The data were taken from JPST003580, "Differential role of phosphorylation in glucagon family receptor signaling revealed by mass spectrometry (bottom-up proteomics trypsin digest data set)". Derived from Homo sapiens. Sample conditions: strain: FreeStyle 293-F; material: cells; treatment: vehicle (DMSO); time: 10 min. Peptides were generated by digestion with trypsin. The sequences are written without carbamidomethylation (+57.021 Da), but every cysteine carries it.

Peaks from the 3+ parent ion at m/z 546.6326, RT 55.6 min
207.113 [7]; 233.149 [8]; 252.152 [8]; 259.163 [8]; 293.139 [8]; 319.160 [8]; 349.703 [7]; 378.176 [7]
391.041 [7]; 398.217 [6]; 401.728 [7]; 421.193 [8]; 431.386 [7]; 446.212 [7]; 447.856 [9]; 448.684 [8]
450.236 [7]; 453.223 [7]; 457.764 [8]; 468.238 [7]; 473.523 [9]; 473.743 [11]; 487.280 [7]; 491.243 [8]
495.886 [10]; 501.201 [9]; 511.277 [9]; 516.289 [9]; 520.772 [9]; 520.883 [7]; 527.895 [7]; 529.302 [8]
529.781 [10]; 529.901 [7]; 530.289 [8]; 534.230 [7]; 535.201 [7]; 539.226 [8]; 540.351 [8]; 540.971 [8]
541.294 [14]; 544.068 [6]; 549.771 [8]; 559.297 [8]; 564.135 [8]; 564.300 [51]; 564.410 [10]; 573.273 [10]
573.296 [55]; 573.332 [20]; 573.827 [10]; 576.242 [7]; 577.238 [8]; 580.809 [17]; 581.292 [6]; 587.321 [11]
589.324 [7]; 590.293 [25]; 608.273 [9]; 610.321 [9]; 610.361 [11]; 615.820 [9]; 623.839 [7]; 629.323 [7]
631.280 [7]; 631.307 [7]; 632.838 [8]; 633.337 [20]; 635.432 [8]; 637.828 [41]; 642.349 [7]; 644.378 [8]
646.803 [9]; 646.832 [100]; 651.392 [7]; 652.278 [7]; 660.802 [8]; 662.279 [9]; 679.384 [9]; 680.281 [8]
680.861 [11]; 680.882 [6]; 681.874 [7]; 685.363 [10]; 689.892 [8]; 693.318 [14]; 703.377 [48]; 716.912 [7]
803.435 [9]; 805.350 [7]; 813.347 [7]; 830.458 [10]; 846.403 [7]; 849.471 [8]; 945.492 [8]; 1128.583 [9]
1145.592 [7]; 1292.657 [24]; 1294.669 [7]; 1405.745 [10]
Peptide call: RKPVEGYDISFLIT - probable
Modifications: none | Monoisotopic mass: 1636.8825 Da | Precursor error: -4.0 ppm | Bond coverage: 7 of 13 | Source protein: Actin-related protein 2/3 complex subunit 4 (ARPC4, P59998) | Taxon: Homo sapiens | Neutral mass: 1636.876 Da | Cleavage: one end was not made by the enzyme
Explained peaks:
ion	m/z
b11++	646.832
b10++	573.296
b10-H2O++	564.300
b12++	703.377
b11-H2O++	637.828
b11	1292.657
b5	610.361
b12	1405.745
b9++	529.781
b7	830.458
b9-H2O++	520.772
b10-NH3	1128.583
b8	945.492
y2	233.149
b10	1145.592